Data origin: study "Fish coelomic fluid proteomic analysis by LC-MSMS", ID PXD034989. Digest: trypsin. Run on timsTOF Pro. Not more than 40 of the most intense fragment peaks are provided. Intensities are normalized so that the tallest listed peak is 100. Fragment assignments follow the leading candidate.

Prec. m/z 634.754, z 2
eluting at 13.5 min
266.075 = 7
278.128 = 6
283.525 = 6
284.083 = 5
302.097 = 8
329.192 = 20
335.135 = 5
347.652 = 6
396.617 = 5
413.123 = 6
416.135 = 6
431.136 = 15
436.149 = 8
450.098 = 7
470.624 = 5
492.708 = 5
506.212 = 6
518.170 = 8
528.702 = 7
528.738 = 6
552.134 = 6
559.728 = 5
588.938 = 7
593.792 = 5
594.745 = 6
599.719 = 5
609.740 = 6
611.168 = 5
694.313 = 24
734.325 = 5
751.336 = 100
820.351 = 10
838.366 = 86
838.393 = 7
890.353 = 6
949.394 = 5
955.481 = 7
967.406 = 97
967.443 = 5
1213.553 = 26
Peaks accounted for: 751.336 y7; 967.406 y9; 838.366 y8; 694.313 y6; 329.192 y3; 431.136 b4; 820.351 y8-H2O; 302.097 b3; 518.170 b5; 949.394 y9-H2O; 284.083 b3-H2O
Top candidate: DGEESGSYDGPR, probability 90%
PTMs: none
Molecular formula: C50H73N15O24
Measured neutral mass: 1267.493 Da
Residues the ladder does not order: D1-E3, S7-D9, G10-R12